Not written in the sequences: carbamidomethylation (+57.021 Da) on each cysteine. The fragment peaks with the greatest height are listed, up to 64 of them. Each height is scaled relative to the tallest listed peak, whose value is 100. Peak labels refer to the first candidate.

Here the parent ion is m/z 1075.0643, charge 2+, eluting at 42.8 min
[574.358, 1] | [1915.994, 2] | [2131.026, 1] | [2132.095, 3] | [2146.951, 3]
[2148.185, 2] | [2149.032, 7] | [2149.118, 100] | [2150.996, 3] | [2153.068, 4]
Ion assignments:
y5 574.358
b17 1915.994
prec 2149.118
Candidate sequences: {"KFNEEASNLENTVVINISK": "60%"}
Measured neutral mass: 2148.114 Da

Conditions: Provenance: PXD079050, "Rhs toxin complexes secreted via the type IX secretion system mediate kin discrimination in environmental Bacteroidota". The sample comes from Chryseobacterium nematophagum. Conditions of this sample: material: culture supernatant (secreted proteins); time: overnight culture; extract: TCA precipitation. Proteolysis was carried out with trypsin. Data were collected on timsTOF HT.